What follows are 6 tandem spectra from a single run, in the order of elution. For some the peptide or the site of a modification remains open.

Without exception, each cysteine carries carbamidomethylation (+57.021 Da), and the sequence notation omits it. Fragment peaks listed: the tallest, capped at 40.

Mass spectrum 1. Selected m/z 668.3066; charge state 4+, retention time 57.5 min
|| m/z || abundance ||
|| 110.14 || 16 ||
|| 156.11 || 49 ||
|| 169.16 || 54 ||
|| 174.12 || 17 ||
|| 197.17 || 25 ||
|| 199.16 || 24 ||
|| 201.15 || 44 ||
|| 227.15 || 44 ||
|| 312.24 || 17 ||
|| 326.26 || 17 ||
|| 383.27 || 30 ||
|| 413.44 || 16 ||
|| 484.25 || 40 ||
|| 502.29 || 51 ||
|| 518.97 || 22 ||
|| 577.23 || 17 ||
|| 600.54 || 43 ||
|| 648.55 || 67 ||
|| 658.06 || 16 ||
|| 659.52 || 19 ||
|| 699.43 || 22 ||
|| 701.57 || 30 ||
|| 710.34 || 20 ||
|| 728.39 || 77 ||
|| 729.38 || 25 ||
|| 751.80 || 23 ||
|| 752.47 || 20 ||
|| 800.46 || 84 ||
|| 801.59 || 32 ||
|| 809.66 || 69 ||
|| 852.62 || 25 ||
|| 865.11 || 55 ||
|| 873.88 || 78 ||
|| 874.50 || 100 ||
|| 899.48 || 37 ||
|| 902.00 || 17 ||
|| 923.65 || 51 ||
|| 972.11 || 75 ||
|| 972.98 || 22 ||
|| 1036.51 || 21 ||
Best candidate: [+42.0106]-WTATPEPVEDTSDYHVTTSQHAR
Certainty: highly likely, 85%
Matched peaks:
imm(H) 110.14
a1 201.15
b2-H2O 312.24
y3 383.27
b7++ 413.44
b4-H2O 484.25
b4 502.29
y9++ 518.97
y10++ 600.54
y17+++ 648.55
y11++ 658.06
y6 699.43
y12++ 701.57
b6-H2O 710.34
b6 728.39
b6 isotope 729.38
y7 800.46
y7 isotope 801.59
y14++ 809.66
y15++ 873.88
y8 899.48
y16++ 923.65
y17++ 972.11
y9 or y18++ 1036.51

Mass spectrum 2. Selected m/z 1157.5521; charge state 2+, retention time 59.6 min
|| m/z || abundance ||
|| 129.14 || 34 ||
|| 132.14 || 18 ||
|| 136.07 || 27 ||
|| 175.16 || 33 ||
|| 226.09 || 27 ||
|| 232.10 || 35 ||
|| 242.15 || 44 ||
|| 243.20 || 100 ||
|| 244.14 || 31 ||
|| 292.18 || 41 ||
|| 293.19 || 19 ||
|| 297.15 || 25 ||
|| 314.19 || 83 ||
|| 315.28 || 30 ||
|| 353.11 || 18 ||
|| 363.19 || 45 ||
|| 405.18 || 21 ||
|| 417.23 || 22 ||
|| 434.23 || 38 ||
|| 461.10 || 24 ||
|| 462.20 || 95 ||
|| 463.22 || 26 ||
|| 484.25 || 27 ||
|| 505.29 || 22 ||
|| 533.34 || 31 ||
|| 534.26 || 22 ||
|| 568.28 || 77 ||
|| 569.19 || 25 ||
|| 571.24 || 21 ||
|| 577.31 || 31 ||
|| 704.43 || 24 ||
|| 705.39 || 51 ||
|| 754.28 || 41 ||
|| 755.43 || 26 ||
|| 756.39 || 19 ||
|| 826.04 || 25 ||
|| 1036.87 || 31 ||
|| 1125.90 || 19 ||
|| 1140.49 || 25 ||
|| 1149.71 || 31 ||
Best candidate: NQAFKN[+0.9840]GEFIEVTEKDTEGR with an M+1 precursor
Certainty: highly likely, 90%
Matched peaks:
y1 175.16
b2-NH3 226.09
y2 232.10
b2 243.20
b3-NH3 297.15
b3 314.19
b4 461.10
y4 462.20
y4 isotope 463.22
b5-H2O 571.24
y5 577.31
b6 704.43
y6 705.39

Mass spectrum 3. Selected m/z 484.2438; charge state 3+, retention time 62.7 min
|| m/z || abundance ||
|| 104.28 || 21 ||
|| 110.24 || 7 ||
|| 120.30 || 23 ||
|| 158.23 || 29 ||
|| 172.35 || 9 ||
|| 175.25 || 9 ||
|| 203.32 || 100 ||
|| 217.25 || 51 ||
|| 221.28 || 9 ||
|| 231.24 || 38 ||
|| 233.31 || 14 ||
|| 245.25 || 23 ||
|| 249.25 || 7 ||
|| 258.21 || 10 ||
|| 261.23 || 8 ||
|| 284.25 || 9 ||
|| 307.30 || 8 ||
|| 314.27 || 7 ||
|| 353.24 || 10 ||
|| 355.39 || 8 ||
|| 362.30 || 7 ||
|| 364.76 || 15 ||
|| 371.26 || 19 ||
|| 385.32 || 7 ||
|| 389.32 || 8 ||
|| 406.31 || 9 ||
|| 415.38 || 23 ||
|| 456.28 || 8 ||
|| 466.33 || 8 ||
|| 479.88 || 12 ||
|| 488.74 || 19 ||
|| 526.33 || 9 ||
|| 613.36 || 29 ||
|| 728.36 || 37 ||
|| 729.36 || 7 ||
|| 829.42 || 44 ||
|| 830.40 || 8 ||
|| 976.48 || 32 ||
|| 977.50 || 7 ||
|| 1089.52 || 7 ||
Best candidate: MVMLFTN[+0.9840]SHTIR
Certainty: almost certain, 99%
Matched peaks:
imm(H) 110.24
y1 175.25
a2 203.32
b2 231.24
y5++ 307.30
b6-H2O++ 353.24
y6++ 364.76
y3-H2O 371.26
y3 389.32
y7-H2O++ 406.31
y7++ 415.38
y8-H2O++ 479.88
y8++ 488.74
y4 526.33
y5 613.36
y6 728.36
y6 isotope 729.36
y7 829.42
y7 isotope 830.40
y8 976.48
y8 isotope 977.50
y9 1089.52

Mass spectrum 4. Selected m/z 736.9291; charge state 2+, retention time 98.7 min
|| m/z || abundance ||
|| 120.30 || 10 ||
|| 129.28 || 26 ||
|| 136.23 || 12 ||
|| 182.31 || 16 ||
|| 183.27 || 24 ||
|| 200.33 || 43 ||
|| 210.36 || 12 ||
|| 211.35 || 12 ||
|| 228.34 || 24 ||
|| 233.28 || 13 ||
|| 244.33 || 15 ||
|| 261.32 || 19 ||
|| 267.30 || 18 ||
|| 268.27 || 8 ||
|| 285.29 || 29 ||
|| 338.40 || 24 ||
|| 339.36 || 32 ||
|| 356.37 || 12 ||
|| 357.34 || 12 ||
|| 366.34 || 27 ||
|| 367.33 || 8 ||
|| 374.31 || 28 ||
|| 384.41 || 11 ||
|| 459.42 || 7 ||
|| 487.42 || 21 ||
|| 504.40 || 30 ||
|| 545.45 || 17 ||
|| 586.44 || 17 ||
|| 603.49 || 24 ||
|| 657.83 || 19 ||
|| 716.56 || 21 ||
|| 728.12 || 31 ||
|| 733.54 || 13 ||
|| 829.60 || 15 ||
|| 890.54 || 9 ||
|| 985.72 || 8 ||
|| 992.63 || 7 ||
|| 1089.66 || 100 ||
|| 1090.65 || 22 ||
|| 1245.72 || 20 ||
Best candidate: no peptide assigned

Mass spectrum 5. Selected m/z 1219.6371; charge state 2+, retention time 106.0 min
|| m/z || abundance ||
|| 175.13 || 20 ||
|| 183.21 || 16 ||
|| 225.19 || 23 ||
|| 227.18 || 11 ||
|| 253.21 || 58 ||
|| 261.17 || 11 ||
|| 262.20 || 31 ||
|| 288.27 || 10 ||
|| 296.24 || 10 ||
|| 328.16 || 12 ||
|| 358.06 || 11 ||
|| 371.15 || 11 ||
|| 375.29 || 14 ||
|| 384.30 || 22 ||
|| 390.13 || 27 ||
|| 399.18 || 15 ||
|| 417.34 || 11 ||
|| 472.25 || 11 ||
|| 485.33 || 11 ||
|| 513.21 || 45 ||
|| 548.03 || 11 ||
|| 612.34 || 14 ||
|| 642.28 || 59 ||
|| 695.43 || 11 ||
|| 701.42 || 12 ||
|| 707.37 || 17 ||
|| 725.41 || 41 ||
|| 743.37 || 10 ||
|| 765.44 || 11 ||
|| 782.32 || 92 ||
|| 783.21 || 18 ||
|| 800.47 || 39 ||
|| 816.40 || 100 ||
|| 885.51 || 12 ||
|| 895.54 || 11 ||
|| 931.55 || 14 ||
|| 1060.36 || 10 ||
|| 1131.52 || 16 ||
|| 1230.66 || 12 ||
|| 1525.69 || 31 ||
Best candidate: [+26.0157]-LLMEETGIPVVVAEDPLTCVAR
Certainty: highly likely, 90%
Matched peaks:
y1 175.13
a2 225.19
b2 253.21
y3-NH3 328.16
b3 384.30
a4 485.33
b4 513.21
b5 642.28
y6-H2O 701.42
b6-H2O 725.41
b6 743.37
b7-H2O 782.32
b7-H2O isotope 783.21
b7 800.47
y7 816.40
a8 885.51
b8-H2O 895.54
y8 931.55
y9 1060.36
y10 1131.52
y11 1230.66
y14 1525.69

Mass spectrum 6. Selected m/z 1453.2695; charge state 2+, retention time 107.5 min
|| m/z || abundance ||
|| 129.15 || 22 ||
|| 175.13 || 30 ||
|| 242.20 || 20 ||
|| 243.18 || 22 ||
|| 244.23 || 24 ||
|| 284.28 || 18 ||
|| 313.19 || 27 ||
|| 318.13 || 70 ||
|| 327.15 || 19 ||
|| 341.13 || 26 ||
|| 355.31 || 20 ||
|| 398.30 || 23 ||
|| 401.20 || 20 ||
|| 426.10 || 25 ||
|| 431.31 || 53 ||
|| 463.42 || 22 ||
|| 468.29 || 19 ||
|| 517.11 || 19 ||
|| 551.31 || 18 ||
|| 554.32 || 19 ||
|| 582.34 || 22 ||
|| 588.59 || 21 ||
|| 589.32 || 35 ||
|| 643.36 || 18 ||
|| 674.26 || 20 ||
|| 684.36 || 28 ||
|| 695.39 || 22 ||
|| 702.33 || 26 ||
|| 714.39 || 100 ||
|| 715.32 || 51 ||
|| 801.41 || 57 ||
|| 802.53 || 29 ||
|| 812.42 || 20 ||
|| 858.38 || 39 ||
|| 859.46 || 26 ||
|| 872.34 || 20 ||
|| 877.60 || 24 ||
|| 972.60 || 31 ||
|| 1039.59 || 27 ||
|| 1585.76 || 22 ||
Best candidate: LYGPTGIGVLYGKPELLEAMSPWLGGGK with an M+2 precursor
Certainty: highly likely, 90%
Matched peaks:
y1-H2O 129.15
y3-H2O 243.18
y4 318.13
y5 or b4 431.31
b6 589.32
b7-H2O 684.36
b7 702.33
y7 714.39
y7 isotope 715.32
y8 801.41
y8 isotope 802.53
b9 858.38
b9 isotope 859.46

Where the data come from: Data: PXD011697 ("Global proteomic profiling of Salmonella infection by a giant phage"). Source species: Salmonella phage SPN3US. Sample conditions: material: cells; medium: M9CA medium with glucose. The digest was prepared with trypsin. Instrument of acquisition: Orbitrap Fusion Lumos. Fragment masses are of low resolution, good to about 0.5 m/z.